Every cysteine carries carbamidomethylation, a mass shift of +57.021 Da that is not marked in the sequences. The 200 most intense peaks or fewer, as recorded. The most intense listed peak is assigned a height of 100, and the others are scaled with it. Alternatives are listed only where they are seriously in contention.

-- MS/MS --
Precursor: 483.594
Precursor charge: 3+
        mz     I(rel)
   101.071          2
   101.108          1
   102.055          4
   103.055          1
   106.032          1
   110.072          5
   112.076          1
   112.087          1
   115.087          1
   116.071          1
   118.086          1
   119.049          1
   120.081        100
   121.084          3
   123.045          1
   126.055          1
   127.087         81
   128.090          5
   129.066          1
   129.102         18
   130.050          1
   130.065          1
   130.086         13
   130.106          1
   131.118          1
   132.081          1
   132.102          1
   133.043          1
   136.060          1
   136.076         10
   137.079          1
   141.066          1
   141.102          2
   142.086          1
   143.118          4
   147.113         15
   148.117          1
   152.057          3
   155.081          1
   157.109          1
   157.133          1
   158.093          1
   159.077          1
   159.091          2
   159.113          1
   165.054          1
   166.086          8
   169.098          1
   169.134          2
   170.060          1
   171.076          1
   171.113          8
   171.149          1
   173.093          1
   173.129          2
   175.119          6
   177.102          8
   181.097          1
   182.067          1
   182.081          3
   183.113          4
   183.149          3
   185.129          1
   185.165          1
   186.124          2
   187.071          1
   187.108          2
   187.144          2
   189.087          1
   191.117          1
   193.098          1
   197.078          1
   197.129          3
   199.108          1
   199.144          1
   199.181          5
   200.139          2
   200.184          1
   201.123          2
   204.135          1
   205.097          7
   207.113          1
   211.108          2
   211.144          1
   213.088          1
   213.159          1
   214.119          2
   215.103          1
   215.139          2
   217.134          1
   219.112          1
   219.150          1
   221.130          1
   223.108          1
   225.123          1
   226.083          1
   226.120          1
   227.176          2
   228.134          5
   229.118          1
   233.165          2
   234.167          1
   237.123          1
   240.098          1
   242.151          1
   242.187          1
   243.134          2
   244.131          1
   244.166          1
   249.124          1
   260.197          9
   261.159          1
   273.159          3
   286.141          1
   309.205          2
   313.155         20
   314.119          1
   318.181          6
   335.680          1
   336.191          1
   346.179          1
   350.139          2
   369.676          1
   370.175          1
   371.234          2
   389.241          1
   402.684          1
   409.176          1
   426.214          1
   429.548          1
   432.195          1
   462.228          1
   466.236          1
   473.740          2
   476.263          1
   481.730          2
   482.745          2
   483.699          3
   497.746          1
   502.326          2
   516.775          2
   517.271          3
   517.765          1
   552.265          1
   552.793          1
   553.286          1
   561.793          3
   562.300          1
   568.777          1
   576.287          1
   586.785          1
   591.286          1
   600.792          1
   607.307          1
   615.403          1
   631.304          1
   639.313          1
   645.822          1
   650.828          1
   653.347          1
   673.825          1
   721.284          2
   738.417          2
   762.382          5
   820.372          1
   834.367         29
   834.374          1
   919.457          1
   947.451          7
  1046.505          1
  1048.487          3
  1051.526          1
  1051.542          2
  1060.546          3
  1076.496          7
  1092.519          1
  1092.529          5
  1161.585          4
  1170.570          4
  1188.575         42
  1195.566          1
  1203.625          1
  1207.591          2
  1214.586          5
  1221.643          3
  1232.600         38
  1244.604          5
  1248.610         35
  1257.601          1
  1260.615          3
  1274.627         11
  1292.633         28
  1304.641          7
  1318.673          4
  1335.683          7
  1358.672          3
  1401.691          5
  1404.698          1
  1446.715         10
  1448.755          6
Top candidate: LNVAPVSDIIEIK and a calcium ion in place of two protons (+37.947 Da), position not fixed by the fragments (confidence 90%)
From protein: Electron transfer flavoprotein subunit alpha, mitochondrial (Etfa, Q99LC5); Organism: Mus musculus; Observed mass: 1447.760 Da
Matched peaks:
b8 834.367
y1-H2O 129.102
y1 147.113
y1-NH3 130.086
y2 260.197
b9 947.451
y12 1335.683
b2 228.134
imm E 102.055
y11 1221.643
y10^2 561.793
y9-H2O^2 517.271
y9 1051.542
a2 200.139
b2-NH3 211.108
y4 502.326
a9 919.457
y2-H2O 242.187
y11-H2O 1203.625
y10^2 isotope 562.300
y3 389.241
y1 isotope 148.117
imm K 101.108
y5 615.403

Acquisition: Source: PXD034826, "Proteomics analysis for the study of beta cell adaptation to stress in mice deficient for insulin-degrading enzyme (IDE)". Origin (species): Mus musculus. Digestion was done with trypsin. Spectra from timsTOF. Charge deconvolution was applied to those fragments whose charge was readable.